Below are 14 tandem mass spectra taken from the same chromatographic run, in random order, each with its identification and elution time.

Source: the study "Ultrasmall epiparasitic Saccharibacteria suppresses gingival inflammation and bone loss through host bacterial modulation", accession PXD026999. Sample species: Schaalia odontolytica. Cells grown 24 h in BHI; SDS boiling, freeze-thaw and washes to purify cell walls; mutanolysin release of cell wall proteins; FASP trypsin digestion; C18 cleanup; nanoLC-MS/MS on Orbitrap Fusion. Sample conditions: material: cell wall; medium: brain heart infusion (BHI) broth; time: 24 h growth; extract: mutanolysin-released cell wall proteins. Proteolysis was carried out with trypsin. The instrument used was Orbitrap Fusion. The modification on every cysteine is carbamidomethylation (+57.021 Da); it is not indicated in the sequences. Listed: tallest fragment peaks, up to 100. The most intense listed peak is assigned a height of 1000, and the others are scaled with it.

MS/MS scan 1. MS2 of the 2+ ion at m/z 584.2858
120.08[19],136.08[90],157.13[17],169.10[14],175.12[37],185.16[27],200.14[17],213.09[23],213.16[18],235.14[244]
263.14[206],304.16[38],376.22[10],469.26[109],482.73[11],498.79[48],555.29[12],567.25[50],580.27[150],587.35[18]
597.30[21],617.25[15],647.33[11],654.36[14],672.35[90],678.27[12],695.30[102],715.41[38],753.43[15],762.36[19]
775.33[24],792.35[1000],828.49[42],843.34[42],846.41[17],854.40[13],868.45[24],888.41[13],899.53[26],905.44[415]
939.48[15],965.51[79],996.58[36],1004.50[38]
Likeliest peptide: YVLPDFEER [0.99]
Assigned peaks:
- 175.12: y1
- 304.16: y2
- 580.27: y4
- 695.30: y5
- 792.35: y6
- 905.44: y7
- 1004.50: y8
- 263.14: b2
- 376.22: b3
- 678.27: y5-NH3
- 775.33: y6-NH3
- 888.41: y7-NH3
- 235.14: a2
- 185.16: int(VL-CO)
- 213.09: int(PD)
- 213.16: int(VL)
- 120.08: Imm-F
- 136.08: Imm-Y
Elution time: 152.6 minutes

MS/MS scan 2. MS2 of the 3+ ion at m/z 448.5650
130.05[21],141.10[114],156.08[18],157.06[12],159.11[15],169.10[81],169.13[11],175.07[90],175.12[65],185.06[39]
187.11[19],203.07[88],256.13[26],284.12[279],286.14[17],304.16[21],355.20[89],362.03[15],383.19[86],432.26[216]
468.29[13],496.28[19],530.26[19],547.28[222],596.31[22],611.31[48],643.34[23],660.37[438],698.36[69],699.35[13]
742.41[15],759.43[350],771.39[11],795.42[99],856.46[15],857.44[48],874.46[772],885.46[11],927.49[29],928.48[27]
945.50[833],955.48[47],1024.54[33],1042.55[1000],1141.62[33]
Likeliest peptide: DSVPADVLDKER [0.99]
Assigned peaks:
- 175.12: y1
- 304.16: y2
- 432.26: y3
- 547.28: y4
- 660.37: y5
- 759.43: y6
- 874.46: y7
- 945.50: y8
- 1042.55: y9
- 1141.62: y10
- 203.07: b2
- 530.26: y4-NH3
- 643.34: y5-NH3
- 742.41: y6-NH3
- 856.46: y7-H2O
- 857.44: y7-NH3
- 927.49: y8-H2O
- 928.48: y8-NH3
- 1024.54: y9-H2O
- 185.06: b2-H2O
- 284.12: b3-H2O
- 175.07: a2
- 141.10: int(PA-CO)
- 159.11: int(SV-CO)
- 169.10: int(PA)
- 187.11: int(SV)
- 286.14: int(ADV)
- 355.20: int(SVPA)
- 383.19: int(VPAD)
- 496.28: int(PADVL)
Elution time: 155.1 minutes

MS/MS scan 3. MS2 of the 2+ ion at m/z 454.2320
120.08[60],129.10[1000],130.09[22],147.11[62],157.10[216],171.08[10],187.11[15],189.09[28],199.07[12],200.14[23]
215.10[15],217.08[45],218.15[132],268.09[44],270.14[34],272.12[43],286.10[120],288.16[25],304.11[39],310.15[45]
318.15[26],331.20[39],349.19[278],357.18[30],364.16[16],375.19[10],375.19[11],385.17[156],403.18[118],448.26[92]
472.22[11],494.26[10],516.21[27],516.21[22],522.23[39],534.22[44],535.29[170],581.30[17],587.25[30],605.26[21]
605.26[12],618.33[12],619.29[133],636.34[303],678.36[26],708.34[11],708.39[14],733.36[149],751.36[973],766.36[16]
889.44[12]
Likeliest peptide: GVDTSVMAK [0.99]
Assigned peaks:
- 147.11: y1
- 218.15: y2
- 349.19: y3
- 448.26: y4
- 535.29: y5
- 636.34: y6
- 751.36: y7
- 157.10: b2
- 272.12: b3
- 130.09: y1-NH3
- 200.14: y2-H2O
- 618.33: y6-H2O
- 733.36: y7-H2O
- 129.10: a2
- 171.08: int(TS-H2O)
- 187.11: int(SV)
- 189.09: int(TS)
- 199.07: int(DT-H2O)
- 215.10: int(VD)
- 217.08: int(DT)
- 270.14: int(TSV-H2O)
- 286.10: int(DTS-H2O)
- 288.16: int(TSV)
- 304.11: int(DTS)
- 318.15: int(SVM)
- 403.18: int(VDTS)
Elution time: 129.4 minutes

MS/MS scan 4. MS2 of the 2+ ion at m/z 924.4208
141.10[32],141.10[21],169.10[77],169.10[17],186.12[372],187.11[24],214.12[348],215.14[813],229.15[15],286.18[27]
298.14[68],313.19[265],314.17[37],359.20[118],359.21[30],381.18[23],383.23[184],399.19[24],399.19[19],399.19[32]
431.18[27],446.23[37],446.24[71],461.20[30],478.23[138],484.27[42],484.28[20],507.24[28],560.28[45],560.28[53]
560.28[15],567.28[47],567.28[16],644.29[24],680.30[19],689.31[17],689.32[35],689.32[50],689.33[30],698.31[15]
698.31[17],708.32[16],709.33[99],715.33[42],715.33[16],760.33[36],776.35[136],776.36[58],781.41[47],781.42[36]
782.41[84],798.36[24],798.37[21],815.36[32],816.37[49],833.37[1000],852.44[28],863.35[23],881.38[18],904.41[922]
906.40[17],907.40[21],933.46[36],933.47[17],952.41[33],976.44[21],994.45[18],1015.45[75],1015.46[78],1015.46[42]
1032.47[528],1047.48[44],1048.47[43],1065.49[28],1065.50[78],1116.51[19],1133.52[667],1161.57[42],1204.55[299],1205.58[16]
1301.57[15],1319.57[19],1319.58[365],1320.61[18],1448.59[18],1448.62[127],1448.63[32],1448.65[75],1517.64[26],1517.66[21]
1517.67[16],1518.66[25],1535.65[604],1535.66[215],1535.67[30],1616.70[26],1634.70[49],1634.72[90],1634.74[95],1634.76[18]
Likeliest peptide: NVVSEDATQAGSENSPSR [0.99]
Assigned peaks:
- 359.20: y3
- 446.24: y4
- 560.28: y5
- 689.32: y6
- 776.35: y7
- 833.37: y8
- 904.41: y9
- 1032.47: y10
- 1133.52: y11
- 1204.55: y12
- 1319.58: y13
- 1448.62: y14
- 1535.65: y15
- 1634.72: y16
- 214.12: b2
- 313.19: b3
- 644.29: b6
- 715.33: b7
- 816.37: b8
- 1015.46: b10
- 815.36: y8-H2O
- 1015.45: y10-NH3
- 1301.57: y13-H2O
- 1517.66: y15-H2O
- 1616.70: y16-H2O
- 798.36: b8-H2O
- 186.12: a2
- 169.10: int(VS-H2O)
- 187.11: int(VS)
- 286.18: int(VVS)
- 431.18: int(VSED)
- 1518.66: y15-H2O 13C
Elution time: 104.4 minutes

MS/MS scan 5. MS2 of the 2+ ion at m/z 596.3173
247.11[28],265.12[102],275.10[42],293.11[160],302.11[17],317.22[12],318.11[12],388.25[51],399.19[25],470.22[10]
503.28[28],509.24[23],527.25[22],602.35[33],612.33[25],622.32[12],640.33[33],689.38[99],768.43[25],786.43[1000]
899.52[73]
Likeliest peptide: EYIPSVDAGIK [0.99]
Assigned peaks:
- 317.22: y3
- 388.25: y4
- 503.28: y5
- 602.35: y6
- 689.38: y7
- 786.43: y8
- 899.52: y9
- 293.11: b2
- 768.43: y8-H2O
- 275.10: b2-H2O
- 265.12: a2
- 399.19: int(PSVD)
- 470.22: int(PSVDA)
- 527.25: int(PSVDAG)
Elution time: 146.8 minutes

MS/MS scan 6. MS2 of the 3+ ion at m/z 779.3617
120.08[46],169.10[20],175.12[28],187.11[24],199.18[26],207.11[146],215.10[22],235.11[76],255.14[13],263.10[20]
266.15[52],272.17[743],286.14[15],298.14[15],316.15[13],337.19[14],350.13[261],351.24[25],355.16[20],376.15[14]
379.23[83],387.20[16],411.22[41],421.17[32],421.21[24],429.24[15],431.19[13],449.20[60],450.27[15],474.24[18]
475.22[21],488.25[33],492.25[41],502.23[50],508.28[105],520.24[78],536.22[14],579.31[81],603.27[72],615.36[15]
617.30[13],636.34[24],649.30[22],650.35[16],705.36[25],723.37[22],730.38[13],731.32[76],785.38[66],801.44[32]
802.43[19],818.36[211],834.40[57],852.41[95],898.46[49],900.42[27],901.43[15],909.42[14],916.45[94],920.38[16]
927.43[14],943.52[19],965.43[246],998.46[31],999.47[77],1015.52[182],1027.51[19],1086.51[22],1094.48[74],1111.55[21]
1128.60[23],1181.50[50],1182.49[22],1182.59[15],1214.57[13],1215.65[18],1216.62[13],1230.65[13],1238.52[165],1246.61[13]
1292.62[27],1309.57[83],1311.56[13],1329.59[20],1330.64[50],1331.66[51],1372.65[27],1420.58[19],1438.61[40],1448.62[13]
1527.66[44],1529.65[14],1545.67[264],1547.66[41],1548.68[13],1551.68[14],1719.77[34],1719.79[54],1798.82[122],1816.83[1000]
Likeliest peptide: SFDVAPPAIEAGSEFSQDTDPR [0.99]
Assigned peaks:
- 175.12: y1
- 272.17: y2
- 387.20: y3
- 488.25: y4
- 603.27: y5
- 731.32: y6
- 818.36: y7
- 965.43: y8
- 1094.48: y9
- 1181.50: y10
- 1238.52: y11
- 1309.57: y12
- 1438.61: y13
- 1551.68: y14
- 1719.79: y16
- 1816.83: y17
- 235.11: b2
- 350.13: b3
- 449.20: b4
- 520.24: b5
- 617.30: b6
- 785.38: b8
- 898.46: b9
- 1027.51: b10
- 255.14: y2-NH3
- 1420.58: y13-H2O
- 1798.82: y17-H2O
- 900.42: y17-NH3²⁺
- 431.19: b4-H2O
- 502.23: b5-H2O
- 207.11: a2
- 492.25: a5
- 169.10: int(AP)
- 187.11: int(DV-CO)
- 215.10: int(DV)
- 263.10: int(FD)
- 266.15: int(APP)
- 286.14: int(DVA)
- 337.19: int(APPA)
- 379.23: int(PPAI)
- 411.22: int(PAIE)
- 421.17: int(GSEF)
- 508.28: int(PPAIE)
- 579.31: int(PPAIEA)
- 120.08: Imm-F
Elution time: 154.5 minutes

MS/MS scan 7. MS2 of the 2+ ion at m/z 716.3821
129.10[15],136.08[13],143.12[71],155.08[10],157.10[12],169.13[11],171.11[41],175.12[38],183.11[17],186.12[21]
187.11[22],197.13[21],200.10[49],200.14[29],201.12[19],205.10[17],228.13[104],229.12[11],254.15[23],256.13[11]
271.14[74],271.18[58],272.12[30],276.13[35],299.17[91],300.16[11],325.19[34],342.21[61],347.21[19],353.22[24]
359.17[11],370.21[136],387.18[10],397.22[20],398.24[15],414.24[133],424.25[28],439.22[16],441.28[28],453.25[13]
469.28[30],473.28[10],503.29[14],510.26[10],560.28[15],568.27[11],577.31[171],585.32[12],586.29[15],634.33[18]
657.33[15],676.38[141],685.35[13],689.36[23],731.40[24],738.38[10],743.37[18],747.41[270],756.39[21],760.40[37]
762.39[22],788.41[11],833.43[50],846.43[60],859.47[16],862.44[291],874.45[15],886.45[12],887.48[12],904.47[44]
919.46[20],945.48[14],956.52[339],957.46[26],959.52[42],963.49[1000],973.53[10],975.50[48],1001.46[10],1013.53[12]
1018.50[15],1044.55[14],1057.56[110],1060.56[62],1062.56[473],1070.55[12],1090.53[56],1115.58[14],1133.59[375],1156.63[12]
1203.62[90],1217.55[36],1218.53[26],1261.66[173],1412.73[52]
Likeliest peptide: AVGAAVTDAVYPAAR [0.99]
Assigned peaks:
- 175.12: y1
- 414.24: y4
- 577.31: y5
- 676.38: y6
- 747.41: y7
- 862.44: y8
- 963.49: y9
- 1062.56: y10
- 1133.59: y11
- 1261.66: y13
- 171.11: b2
- 228.13: b3
- 299.17: b4
- 370.21: b5
- 469.28: b6
- 685.35: b8
- 756.39: b9
- 1115.58: b12
- 397.22: y4-NH3
- 560.28: y5-NH3
- 945.48: y9-H2O
- 1044.55: y10-H2O
- 738.38: b9-H2O
- 143.12: a2
- 200.14: a3
- 271.18: a4
- 342.21: a5
- 441.28: a6
- 129.10: int(VG-CO)
- 157.10: int(VG)
- 183.11: int(VT-H2O)
- 200.10: int(GAA)
- 201.12: int(VT)
- 387.18: int(AVTD)
- 136.08: Imm-Y
Elution time: 144.0 minutes

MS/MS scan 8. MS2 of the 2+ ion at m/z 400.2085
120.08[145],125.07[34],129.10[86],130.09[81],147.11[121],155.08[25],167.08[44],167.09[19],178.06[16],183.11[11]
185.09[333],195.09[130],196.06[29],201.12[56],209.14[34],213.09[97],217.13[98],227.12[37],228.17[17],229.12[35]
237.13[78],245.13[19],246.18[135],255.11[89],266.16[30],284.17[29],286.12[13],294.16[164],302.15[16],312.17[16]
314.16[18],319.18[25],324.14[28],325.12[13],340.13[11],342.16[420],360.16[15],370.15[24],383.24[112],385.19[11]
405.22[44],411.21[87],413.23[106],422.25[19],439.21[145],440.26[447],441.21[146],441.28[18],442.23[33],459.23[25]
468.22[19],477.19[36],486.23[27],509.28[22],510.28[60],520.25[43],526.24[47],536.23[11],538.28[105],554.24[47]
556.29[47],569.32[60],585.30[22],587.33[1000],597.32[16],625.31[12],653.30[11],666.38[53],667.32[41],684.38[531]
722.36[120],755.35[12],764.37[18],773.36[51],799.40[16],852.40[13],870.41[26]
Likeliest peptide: DPFGHVK [0.99]
Assigned peaks:
- 147.11: y1
- 246.18: y2
- 383.24: y3
- 440.26: y4
- 587.33: y5
- 684.38: y6
- 213.09: b2
- 360.16: b3
- 554.24: b5
- 653.30: b6
- 129.10: y1-H2O
- 130.09: y1-NH3
- 228.17: y2-H2O
- 536.23: b5-H2O
- 185.09: a2
- 526.24: a5
- 625.31: a6
- 799.40: precursor
- 167.09: int(GH-CO)
- 195.09: int(GH)
- 209.14: int(HV-CO)
- 217.13: int(PF-CO)
- 237.13: int(HV)
- 245.13: int(PF)
- 294.16: int(GHV)
- 302.15: int(PFG)
- 342.16: int(FGH)
- 439.21: int(PFGH)
- 538.28: int(PFGHV)
- 120.08: Imm-F
Elution time: 157.0 minutes

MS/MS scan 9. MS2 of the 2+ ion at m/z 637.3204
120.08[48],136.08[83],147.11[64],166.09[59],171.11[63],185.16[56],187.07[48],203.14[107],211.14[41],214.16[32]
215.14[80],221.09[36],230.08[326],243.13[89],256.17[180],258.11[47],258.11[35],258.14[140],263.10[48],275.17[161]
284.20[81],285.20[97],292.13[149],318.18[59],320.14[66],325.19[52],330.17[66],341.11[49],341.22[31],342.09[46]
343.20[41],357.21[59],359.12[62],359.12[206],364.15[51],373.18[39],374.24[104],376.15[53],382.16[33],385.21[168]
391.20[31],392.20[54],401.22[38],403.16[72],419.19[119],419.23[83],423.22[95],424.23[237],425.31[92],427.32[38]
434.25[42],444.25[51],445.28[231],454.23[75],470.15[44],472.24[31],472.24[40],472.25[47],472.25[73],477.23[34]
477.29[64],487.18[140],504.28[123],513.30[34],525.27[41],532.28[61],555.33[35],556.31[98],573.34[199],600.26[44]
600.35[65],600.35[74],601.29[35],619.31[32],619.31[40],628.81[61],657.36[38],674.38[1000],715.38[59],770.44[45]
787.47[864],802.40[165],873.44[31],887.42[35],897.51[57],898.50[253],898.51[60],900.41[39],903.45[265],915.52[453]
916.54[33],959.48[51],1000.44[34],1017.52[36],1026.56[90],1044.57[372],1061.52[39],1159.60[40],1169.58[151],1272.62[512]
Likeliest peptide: NDEQLTQAVQK [0.99]
Assigned peaks:
- 147.11: y1
- 275.17: y2
- 374.24: y3
- 445.28: y4
- 573.34: y5
- 674.38: y6
- 787.47: y7
- 915.52: y8
- 1044.57: y9
- 1159.60: y10
- 230.08: b2
- 359.12: b3
- 487.18: b4
- 600.26: b5
- 900.41: b8
- 258.14: y2-NH3
- 357.21: y3-NH3
- 556.31: y5-NH3
- 657.36: y6-NH3
- 770.44: y7-NH3
- 897.51: y8-H2O
- 898.50: y8-NH3
- 1026.56: y9-H2O
- 341.11: b3-H2O
- 342.09: b3-NH3
- 470.15: b4-NH3
- 628.81: precursor-NH3²⁺
- 171.11: int(AV)
- 215.14: int(LT)
- 258.11: int(EQ)
- 325.19: int(QLT-H2O)
- 343.20: int(QLT)
- 472.24: int(EQLT)
Elution time: 111.2 minutes

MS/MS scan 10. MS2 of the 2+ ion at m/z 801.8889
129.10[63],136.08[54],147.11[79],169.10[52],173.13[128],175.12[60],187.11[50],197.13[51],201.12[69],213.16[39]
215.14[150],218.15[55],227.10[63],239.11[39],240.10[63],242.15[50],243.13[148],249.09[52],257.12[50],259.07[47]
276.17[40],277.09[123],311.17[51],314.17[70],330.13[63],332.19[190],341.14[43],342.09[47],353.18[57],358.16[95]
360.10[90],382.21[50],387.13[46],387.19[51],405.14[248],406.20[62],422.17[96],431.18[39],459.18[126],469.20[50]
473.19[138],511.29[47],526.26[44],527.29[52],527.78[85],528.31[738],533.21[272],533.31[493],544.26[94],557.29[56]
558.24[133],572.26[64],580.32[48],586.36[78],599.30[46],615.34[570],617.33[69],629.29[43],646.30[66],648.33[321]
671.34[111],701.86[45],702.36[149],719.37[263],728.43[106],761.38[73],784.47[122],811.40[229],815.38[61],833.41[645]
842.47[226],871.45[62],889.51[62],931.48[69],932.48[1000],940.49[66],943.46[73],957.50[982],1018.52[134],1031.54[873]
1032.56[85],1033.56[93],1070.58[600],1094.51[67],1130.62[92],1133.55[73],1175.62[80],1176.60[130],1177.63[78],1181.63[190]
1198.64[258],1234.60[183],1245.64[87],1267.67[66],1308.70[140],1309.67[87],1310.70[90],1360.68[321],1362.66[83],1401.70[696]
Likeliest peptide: M(ox)EQQIDNLSPVNAK [0.90]
Assigned peaks:
- 147.11: y1
- 218.15: y2
- 332.19: y3
- 528.31: y5
- 615.34: y6
- 728.43: y7
- 842.47: y8
- 957.50: y9
- 1070.58: y10
- 1198.64: y11
- 277.09: b2
- 405.14: b3
- 533.21: b4
- 129.10: y1-H2O
- 201.12: y2-NH3
- 511.29: y5-NH3
- 1308.70: y12-H2O
- 1309.67: y12-NH3
- 719.37: y13-H2O²⁺
- 259.07: b2-H2O
- 341.14: b3-CH4SO
- 387.13: b3-H2O
- 469.20: b4-CH4SO
- 249.09: a2
- 311.17: int(PVN)
- 382.21: int(PVNA)
Elution time: 131.2 minutes

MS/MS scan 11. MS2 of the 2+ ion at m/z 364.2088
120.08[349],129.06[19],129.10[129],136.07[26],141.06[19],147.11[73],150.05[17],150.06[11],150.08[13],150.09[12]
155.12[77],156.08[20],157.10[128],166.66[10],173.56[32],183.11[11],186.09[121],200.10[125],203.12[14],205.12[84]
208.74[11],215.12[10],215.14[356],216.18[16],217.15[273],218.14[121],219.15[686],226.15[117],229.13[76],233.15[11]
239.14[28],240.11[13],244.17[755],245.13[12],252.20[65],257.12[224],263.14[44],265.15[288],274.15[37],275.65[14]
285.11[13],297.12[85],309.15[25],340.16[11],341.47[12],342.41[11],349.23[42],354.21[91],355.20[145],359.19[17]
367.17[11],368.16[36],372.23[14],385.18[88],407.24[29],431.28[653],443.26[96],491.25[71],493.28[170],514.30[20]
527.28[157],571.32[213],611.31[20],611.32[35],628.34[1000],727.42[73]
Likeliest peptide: VGGAAQPK [0.99]
Assigned peaks:
- 147.11: y1
- 244.17: y2
- 372.23: y3
- 443.26: y4
- 514.30: y5
- 571.32: y6
- 628.34: y7
- 157.10: b2
- 226.15: y2-H2O
- 354.21: y3-H2O
- 611.31: y7-NH3
- 129.10: a2
- 186.09: int(GGA)
- 200.10: int(GAA)
- 257.12: int(GGAA)
Elution time: 93.6 minutes

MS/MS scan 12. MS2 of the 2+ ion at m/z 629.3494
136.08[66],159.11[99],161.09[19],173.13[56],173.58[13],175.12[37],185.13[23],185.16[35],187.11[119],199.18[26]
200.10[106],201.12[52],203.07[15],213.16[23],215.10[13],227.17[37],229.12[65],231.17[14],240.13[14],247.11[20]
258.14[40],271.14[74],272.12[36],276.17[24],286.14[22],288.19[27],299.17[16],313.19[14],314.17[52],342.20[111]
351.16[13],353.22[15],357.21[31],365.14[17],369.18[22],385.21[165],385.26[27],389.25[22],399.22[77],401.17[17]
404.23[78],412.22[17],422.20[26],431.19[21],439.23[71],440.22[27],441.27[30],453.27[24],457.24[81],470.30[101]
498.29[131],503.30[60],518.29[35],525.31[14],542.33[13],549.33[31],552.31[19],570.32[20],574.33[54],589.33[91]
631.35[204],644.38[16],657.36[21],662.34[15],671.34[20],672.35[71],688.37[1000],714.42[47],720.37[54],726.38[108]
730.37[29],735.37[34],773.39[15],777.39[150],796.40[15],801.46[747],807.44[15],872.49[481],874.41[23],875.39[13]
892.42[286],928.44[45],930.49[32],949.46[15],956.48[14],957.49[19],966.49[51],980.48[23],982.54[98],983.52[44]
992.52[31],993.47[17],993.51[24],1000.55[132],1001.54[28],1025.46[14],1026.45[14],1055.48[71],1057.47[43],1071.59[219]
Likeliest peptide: SVAQALGGAVGATR [0.99]
Assigned peaks:
- 175.12: y1
- 276.17: y2
- 404.23: y4
- 503.30: y5
- 574.33: y6
- 631.35: y7
- 688.37: y8
- 801.46: y9
- 872.49: y10
- 1000.55: y11
- 1071.59: y12
- 187.11: b2
- 258.14: b3
- 457.24: b5
- 570.32: b6
- 671.34: y8-NH3
- 983.52: y11-NH3
- 240.13: b3-H2O
- 369.18: b4-NH3
- 439.23: b5-H2O
- 440.22: b5-NH3
- 552.31: b6-H2O
- 159.11: a2
- 542.33: a6
- 185.13: int(AL)
- 200.10: int(AQ)
- 271.14: int(AQA)
- 299.17: int(VAQ)
- 313.19: int(QAL)
Elution time: 147.5 minutes

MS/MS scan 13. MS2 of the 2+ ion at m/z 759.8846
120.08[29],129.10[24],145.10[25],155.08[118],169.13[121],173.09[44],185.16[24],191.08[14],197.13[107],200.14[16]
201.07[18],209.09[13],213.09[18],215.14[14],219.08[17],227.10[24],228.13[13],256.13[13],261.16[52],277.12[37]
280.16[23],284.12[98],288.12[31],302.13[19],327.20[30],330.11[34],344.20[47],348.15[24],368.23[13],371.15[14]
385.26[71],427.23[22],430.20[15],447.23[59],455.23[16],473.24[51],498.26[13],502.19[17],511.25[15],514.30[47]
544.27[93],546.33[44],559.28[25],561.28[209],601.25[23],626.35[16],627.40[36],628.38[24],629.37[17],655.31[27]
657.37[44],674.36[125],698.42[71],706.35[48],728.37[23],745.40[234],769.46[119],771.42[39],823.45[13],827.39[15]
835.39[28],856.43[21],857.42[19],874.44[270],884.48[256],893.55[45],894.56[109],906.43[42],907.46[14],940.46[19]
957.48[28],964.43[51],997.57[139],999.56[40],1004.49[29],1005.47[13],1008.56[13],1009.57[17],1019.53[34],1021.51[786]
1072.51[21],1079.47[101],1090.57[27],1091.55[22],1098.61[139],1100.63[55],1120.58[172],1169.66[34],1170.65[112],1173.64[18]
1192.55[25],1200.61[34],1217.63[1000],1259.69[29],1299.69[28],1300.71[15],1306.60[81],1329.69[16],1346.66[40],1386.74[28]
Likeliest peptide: ATEPVFEAINWNK [0.99]
Assigned peaks:
- 261.16: y2
- 447.23: y3
- 561.28: y4
- 674.36: y5
- 745.40: y6
- 874.44: y7
- 1021.51: y8
- 511.25: y8²⁺
- 1120.58: y9
- 1217.63: y10
- 1346.66: y11
- 173.09: b2
- 302.13: b3
- 498.26: b5
- 129.10: y1-H2O
- 430.20: y3-NH3
- 728.37: y6-NH3
- 856.43: y7-H2O
- 857.42: y7-NH3
- 1004.49: y8-NH3
- 1200.61: y10-NH3
- 155.08: b2-H2O
- 284.12: b3-H2O
- 827.39: b8-H2O
- 145.10: a2
- 169.13: int(PV-CO)
- 197.13: int(PV)
- 209.09: int(EP-H2O)
- 227.10: int(EP)
- 277.12: int(FE)
- 344.20: int(PVF)
- 348.15: int(FEA)
- 473.24: int(EPVF)
- 544.27: int(PVFEA)
- 120.08: Imm-F
Elution time: 158.8 minutes

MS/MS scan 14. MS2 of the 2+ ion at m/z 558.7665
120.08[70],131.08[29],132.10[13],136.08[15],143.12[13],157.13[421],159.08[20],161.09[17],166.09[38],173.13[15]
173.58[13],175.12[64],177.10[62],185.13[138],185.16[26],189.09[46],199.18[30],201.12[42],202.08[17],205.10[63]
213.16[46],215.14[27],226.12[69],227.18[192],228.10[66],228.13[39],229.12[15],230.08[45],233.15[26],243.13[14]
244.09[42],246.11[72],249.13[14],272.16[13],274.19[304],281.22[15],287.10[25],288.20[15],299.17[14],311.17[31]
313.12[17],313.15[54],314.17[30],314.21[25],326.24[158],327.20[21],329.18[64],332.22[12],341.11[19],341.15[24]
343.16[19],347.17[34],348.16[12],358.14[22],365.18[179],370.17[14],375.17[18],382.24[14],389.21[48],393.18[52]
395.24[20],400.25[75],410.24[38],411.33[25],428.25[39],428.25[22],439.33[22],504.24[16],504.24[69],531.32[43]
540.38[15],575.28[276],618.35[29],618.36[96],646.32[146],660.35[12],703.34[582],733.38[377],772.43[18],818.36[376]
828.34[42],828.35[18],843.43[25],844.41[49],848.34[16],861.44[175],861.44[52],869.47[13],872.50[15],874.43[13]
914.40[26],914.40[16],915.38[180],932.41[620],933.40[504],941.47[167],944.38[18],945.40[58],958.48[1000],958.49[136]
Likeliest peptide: AINDGAADDVR [0.99]
Assigned peaks:
- 175.12: y1
- 274.19: y2
- 389.21: y3
- 504.24: y4
- 575.28: y5
- 646.32: y6
- 703.34: y7
- 818.36: y8
- 932.41: y9
- 185.13: b2
- 299.17: b3
- 343.16: y7-H2O²⁺
- 914.40: y9-H2O
- 915.38: y9-NH3
- 157.13: a2
- 244.09: int(DGA)
- 287.10: int(NDG)
- 358.14: int(NDGA)
Elution time: 129.6 minutes